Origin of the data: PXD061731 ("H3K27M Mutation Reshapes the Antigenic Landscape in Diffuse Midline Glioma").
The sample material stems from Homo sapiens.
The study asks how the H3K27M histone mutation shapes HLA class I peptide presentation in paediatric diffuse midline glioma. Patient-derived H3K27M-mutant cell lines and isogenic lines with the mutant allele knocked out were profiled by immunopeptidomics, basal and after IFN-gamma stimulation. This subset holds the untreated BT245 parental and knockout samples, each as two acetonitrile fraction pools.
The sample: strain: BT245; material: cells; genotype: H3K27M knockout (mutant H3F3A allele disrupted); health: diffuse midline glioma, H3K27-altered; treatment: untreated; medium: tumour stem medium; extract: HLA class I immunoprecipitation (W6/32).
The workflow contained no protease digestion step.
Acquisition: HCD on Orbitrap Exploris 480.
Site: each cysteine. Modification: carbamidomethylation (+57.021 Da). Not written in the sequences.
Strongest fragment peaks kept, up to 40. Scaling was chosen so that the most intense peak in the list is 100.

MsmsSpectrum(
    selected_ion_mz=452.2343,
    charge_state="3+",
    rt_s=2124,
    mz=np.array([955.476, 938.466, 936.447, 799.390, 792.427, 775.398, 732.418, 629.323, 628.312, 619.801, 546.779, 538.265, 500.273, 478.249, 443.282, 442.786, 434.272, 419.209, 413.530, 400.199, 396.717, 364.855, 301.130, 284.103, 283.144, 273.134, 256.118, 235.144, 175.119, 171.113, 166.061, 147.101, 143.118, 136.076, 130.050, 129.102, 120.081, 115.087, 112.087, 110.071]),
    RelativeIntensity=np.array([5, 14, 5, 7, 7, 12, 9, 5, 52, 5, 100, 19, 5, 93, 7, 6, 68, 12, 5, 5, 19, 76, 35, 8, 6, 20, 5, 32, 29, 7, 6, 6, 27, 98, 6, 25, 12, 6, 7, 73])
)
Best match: VYHYFQWRR
How sure: almost certain
PTMs: none | Formula: C66H87N19O13 | Calculated monoisotopic mass: 1353.6731 Da | Precursor error: +5.9 ppm | Bonds covered: 5 of 8 | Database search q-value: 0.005 | Organism: Homo sapiens | Observed mass: 1353.681 Da
Annotation: y1 = 175.119, y5 = 792.427, y5++ = 396.717, y6++ = 478.249, y7++ = 546.779, y7+++ = 364.855, y8++ = 628.312, y8+++ = 419.209, b3 = 400.199, y3-NH3 = 500.273, y5-NH3 = 775.398, y6-NH3 = 938.466, y7-NH3++ = 538.265, y8-NH3++ = 619.801, a2 = 235.144, int(YH-CO) = 273.134, int(YH) = 301.130, imm(H) = 110.071, imm(R-NH3) = 112.087, imm(F) = 120.081, imm(Y) = 136.076